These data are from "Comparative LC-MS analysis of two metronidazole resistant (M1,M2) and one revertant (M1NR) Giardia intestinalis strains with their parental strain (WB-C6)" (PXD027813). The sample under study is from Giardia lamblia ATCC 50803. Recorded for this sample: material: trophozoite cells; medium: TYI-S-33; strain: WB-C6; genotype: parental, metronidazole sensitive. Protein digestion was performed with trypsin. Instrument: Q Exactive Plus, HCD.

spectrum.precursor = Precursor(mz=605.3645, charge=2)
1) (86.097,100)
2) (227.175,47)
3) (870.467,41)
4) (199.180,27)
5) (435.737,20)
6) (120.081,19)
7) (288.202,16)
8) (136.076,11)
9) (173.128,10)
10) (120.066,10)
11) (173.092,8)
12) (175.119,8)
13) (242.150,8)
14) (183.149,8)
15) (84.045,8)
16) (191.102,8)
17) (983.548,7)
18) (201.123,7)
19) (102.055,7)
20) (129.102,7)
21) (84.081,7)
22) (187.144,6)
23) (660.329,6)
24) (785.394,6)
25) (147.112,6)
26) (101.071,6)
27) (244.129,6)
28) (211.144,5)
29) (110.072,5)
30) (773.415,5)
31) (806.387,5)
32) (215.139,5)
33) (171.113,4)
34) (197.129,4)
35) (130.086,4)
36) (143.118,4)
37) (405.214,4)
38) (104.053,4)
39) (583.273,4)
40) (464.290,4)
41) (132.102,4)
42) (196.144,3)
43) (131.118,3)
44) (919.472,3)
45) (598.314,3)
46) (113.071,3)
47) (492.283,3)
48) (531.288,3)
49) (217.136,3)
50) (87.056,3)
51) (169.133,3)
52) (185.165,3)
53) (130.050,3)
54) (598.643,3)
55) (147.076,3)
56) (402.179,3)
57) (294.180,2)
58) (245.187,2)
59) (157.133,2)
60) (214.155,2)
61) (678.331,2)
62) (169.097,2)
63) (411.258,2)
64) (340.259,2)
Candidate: ILLPLEQDLR
Confidence in the match: 0.99
Chemical formula: C55H96N14O16
Monoisotopic mass: 1208.7129 Da
Mass error: +1.3 ppm
Bond coverage: 7 of 9
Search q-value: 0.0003
Neutral mass: 1208.714 Da
Residues whose order the peaks leave open: Q7-D8
Marked peaks:
1) (86.097,100) [Imm-L/I]
2) (227.175,47) [b2]
3) (870.467,41) [y7]
4) (199.180,27) [a2]
5) (435.737,20) [y7++]
6) (120.081,19) [?]
7) (288.202,16) [y2]
8) (136.076,11) [?]
9) (173.128,10) [?]
10) (120.066,10) [?]
11) (173.092,8) [?]
12) (175.119,8) [y1]
13) (242.150,8) [?]
14) (183.149,8) [LP-CO internal]
15) (84.045,8) [Imm-E-H2O]
16) (191.102,8) [?]
17) (983.548,7) [y8]
18) (201.123,7) [?]
19) (102.055,7) [Imm-E]
20) (129.102,7) [?]
21) (84.081,7) [?]
22) (187.144,6) [?]
23) (660.329,6) [y5]
24) (785.394,6) [?]
25) (147.112,6) [?]
26) (101.071,6) [Imm-Q]
27) (244.129,6) [?]
28) (211.144,5) [LP internal]
29) (110.072,5) [?]
30) (773.415,5) [y6]
31) (806.387,5) [?]
32) (215.139,5) [?]
33) (171.113,4) [?]
34) (197.129,4) [?]
35) (130.086,4) [?]
36) (143.118,4) [?]
37) (405.214,4) [?]
38) (104.053,4) [?]
39) (583.273,4) [PLEQD internal]
40) (464.290,4) [?]
41) (132.102,4) [?]
42) (196.144,3) [?]
43) (131.118,3) [?]
44) (919.472,3) [?]
45) (598.314,3) [?]
46) (113.071,3) [?]
47) (492.283,3) [y8++]
48) (531.288,3) [y4]
49) (217.136,3) [?]
50) (87.056,3) [?]
51) (169.133,3) [?]
52) (185.165,3) [?]
53) (130.050,3) [?]
54) (598.643,3) [?]
55) (147.076,3) [?]
56) (402.179,3) [?]
57) (294.180,2) [?]
58) (245.187,2) [?]
59) (157.133,2) [?]
60) (214.155,2) [?]
61) (678.331,2) [?]
62) (169.097,2) [?]
63) (411.258,2) [?]
64) (340.259,2) [b3]